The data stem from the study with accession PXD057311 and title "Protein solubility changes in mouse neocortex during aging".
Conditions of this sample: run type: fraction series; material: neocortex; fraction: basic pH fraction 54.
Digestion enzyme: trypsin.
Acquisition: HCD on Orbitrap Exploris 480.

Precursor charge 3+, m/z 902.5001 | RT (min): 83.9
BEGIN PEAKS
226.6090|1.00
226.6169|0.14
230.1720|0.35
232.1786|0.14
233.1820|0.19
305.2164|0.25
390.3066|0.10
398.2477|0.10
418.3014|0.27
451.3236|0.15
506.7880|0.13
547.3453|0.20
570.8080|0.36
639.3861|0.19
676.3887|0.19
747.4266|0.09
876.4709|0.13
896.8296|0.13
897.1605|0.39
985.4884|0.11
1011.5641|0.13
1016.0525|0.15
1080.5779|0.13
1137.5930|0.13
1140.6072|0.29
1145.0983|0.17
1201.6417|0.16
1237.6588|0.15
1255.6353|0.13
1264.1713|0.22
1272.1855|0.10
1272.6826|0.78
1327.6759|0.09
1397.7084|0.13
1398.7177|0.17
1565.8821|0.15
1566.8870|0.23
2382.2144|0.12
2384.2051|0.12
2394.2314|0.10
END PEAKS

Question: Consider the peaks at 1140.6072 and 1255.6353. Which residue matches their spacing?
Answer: It works out to 115.0281, which fits aspartate (D) (residue mass 115.0269).

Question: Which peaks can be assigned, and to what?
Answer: y(1)+ +K(tmtpro) = 451.32, y(3)+ +GM = 639.39, y(4)++ +R = 398.25, y(6)+ +SE = 1011.56, y(7)+ +E = 1140.61, y(7)++ = 570.81, y(8)+ +D = 1255.64, y(10)+ +AA = 1397.71, b(1)+ +(tmtpro)-L = 418.30, b(2)+ +E = 547.35, b(3)+ +E = 676.39, b(4)+ +A = 747.43, b(5)+ +E = 876.47, b(9)+ = 1565.88, a(1)+ = 390.31, parent-NH3+++ = 896.83, cleaved tag = 305.22, parent-NH3+++ iso1 = 897.16, y(10)+ iso1 = 1398.72, b(9)+ iso1 = 1566.89

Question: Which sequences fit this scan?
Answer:
- (tmtpro)-LEEAEK(tmtpro)AADESERGMK(tmtpro) [0.99]

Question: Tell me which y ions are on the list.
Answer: y1, y3, y4, y6, y7, y8 and y10.

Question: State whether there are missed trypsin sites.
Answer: Yes; the enzyme missed 2, after K6 and R13.

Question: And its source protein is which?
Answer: Tropomyosin beta chain (Tpm2, P58774), residues 113 to 128 (shared; other genes: 4).

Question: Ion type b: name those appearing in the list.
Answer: b1, b2, b3, b4, b5 and b9.